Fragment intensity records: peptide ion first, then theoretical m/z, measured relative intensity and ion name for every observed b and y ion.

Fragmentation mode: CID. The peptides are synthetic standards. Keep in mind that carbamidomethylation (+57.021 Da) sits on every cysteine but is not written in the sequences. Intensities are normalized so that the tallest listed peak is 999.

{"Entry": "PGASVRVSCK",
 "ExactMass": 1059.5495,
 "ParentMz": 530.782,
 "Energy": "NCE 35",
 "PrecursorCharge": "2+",
 "data": [[155.0815,103,"b(2)"],[226.1186,231,"b(3)"],[307.1435,249,"y(2)"],[313.1506,146,"b(4)"],[325.1761,32,"y(5) 2+"],[334.1979,80,"b(7) 2+"],[377.7140,98,"b(8) 2+"],[394.1755,323,"y(3)"],[412.2191,149,"b(5)"],[418.2263,126,"y(7) 2+"],[453.7449,565,"y(8) 2+"],[457.7293,482,"b(9) 2+"],[482.2556,999,"y(9) 2+"],[493.2439,335,"y(4)"],[568.3202,338,"b(6)"],[649.3450,404,"y(5)"],[667.3886,342,"b(7)"],[748.4134,258,"y(6)"],[754.4206,535,"b(8)"],[835.4454,624,"y(7)"],[906.4825,449,"y(8)"],[914.4512,376,"b(9)"],[963.5040,510,"y(9)"]]}

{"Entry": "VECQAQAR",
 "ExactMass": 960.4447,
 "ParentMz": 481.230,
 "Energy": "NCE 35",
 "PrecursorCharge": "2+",
 "data": [[175.1190,185,"y(1)"],[223.1295,10,"y(4) 2+"],[229.1183,248,"b(2)"],[246.1561,174,"y(2)"],[287.1588,4,"y(5) 2+"],[367.1741,999,"y(6) 2+"],[374.2146,333,"y(3)"],[389.1489,182,"b(3)"],[431.6954,406,"y(7) 2+"],[445.2518,669,"y(4)"],[517.2075,185,"b(4)"],[573.3104,293,"y(5)"],[588.2446,231,"b(5)"],[716.3032,45,"b(6)"],[733.3410,444,"y(6)"],[787.3403,58,"b(7)"],[862.3836,39,"y(7)"]]}

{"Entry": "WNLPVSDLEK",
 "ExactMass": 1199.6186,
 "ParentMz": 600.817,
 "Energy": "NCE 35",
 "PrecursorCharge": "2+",
 "data": [[276.1554,16,"y(2)"],[296.1529,1,"y(5) 2+"],[301.1295,384,"b(2)"],[345.6871,1,"y(6) 2+"],[389.2395,21,"y(3)"],[394.2134,16,"y(7) 2+"],[414.2136,310,"b(3)"],[450.7555,62,"y(8) 2+"],[504.2664,20,"y(4)"],[507.7769,2,"y(9) 2+"],[511.2664,6,"b(4)"],[591.2985,63,"y(5)"],[610.3348,10,"b(5)"],[690.3668,30,"y(6)"],[697.3668,6,"b(6)"],[787.4196,999,"y(7)"],[812.3937,12,"b(7)"],[900.5037,359,"y(8)"],[925.4778,8,"b(8)"],[1014.5466,35,"y(9)"],[1054.5204,24,"b(9)"]]}

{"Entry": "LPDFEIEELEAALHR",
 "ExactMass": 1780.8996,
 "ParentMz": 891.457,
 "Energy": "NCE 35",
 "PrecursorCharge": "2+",
 "data": [[312.1779,183,"y(2)"],[326.1711,59,"b(3)"],[405.2350,8,"y(7) 2+"],[425.2619,222,"y(3)"],[473.2395,114,"b(4)"],[496.2990,339,"y(4)"],[534.2776,51,"y(9) 2+"],[567.3362,451,"y(5)"],[602.2820,390,"b(5)"],[655.3409,67,"y(11) 2+"],[696.3787,574,"y(6)"],[715.3661,289,"b(6)"],[728.8752,289,"y(12) 2+"],[786.3887,463,"y(13) 2+"],[804.4012,54,"b(14) 2+"],[809.4628,523,"y(7)"],[834.9150,815,"y(14) 2+"],[844.4087,284,"b(7)"],[938.5054,693,"y(8)"],[973.4513,275,"b(8)"],[1067.5480,999,"y(9)"],[1086.5354,162,"b(9)"],[1180.6321,691,"y(10)"],[1215.5780,210,"b(10)"],[1286.6151,89,"b(11)"],[1309.6747,255,"y(11)"],[1357.6522,112,"b(12)"],[1456.7430,89,"y(12)"],[1470.7362,50,"b(13)"],[1571.7700,132,"y(13)"],[1607.7952,204,"b(14)"]]}